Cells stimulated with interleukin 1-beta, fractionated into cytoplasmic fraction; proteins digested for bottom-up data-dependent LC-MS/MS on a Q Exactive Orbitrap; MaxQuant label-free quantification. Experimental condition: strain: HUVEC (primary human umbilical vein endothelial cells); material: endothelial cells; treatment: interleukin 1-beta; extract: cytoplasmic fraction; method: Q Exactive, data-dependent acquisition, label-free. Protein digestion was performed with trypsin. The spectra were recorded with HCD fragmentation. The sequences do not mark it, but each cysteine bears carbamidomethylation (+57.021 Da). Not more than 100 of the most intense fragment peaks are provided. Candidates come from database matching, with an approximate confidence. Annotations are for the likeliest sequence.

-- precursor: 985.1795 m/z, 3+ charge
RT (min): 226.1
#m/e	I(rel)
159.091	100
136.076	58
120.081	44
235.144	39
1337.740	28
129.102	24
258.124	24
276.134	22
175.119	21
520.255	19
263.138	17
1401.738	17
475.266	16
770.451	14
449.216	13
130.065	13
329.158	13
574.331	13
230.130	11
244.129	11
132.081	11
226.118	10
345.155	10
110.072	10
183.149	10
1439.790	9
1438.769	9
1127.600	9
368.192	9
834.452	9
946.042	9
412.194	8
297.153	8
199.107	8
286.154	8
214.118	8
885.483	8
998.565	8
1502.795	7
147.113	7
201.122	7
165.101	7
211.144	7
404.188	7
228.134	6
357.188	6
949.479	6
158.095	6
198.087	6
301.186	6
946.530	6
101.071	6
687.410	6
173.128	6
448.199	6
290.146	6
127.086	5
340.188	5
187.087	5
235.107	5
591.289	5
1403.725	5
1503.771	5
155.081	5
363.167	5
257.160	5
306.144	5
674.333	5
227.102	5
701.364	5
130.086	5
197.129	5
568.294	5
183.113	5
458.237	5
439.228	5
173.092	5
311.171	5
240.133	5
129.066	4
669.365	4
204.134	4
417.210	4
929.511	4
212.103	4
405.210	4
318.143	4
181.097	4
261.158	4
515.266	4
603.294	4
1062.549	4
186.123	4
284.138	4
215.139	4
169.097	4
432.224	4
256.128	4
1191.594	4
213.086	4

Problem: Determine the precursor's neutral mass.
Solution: From (m/z − 1.00728) × 3 we get 2952.517 Da.

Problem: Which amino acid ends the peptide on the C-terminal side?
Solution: R (arginine).

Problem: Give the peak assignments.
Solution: 101.071: immonium Q, 120.081: immonium F, 129.066: int. AG, 136.076: immonium Y, 155.081: int. AT-H2O, 158.095: y1-NH3, 159.091: immonium W, 173.092: int. AT, 173.128: int. SI-CO, 175.119: y1, 181.097: int. TP-H2O, 183.113: int. SI-H2O, 183.149: int. PI-CO, 186.123: int. GK, 197.129: int. IT-H2O, 199.107: int. TP, 201.122: int. SI, 211.144: int. PI, 214.118: int. GGV, 215.139: int. IT, 230.130: int. WA-CO, 235.144: a2, 244.129: int. KD, 258.124: int. WA, 263.138: b2, 276.134: int. FQ, 286.154: int. VW, 290.146: y2, 329.158: int. WAA, 340.188: int. PIE, 345.155: int. FQS-H2O, 363.167: int. FQS, 432.224: int. GVFQ, 449.216: b3, 458.237: y4-NH3, 475.266: y4, 520.255: b4, 568.294: int. PIEID, 574.331: y5, 591.289: b5, 674.333: b6-H2O, 687.410: y6, 701.364: y12 2+, 770.451: y7-CH4SO, 834.452: y7, 885.483: y8-CH4SO, 949.479: y8, 998.565: y9-CH4SO, 1062.549: y9, 1127.600: y10-CH4SO, 1191.594: y10, 1337.740: y12-CH4SO, 1401.738: y12, 1502.795: y13

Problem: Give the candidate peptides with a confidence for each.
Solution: YVWAATAGGVFQSITPIEIDM[+15.9949]IVGKDR (confident)

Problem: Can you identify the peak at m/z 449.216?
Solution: m/z: 449.216 | Ion: b3 | Description: the first 3 residues (YVW), charge 1+

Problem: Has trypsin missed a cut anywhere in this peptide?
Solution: 1 left uncut: after K25.

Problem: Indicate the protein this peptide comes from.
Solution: Profilin-2 (PFN2, P35080), residues 30 to 56.

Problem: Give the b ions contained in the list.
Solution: b2, b3, b4 and b5.